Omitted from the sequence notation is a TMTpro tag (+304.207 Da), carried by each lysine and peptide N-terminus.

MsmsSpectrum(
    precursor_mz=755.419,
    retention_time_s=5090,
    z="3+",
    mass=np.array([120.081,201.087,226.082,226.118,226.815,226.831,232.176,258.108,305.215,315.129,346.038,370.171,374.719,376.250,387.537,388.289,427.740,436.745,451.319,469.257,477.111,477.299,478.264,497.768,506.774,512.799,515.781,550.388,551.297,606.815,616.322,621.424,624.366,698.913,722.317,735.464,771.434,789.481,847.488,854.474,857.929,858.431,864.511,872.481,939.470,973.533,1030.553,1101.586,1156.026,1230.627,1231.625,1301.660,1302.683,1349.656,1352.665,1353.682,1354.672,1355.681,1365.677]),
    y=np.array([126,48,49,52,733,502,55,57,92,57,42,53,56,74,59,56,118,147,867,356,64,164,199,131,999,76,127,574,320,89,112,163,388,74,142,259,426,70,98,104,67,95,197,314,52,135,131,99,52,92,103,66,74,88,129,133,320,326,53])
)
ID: TAFFTTGAEAVENAVK - 99%
Mods: only the fixed ones; Formula: C90[13C]14H164N20[15N]4O31; Monoisotopic mass: 2263.2345 Da; Share of listed intensity explained: 42%; Bonds covered: 14 of 15; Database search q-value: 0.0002; Order taken from the database: T1-A2
Annotation:
120.081  immonium F
258.108  GAE internal
305.215  whole tag
315.129  ENA internal
451.319  y1
477.299  b2
550.388  y2
621.424  y3
624.366  b3
735.464  y4
771.434  b4
847.488  y5-NH3
854.474  b5-H2O
864.511  y5
872.481  b5
973.533  b6
1030.553  b7
1101.586  b8
1230.627  b9
1231.625  b9 13C
1301.660  b10

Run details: Protease used: trypsin. Instrument: Orbitrap Fusion Lumos.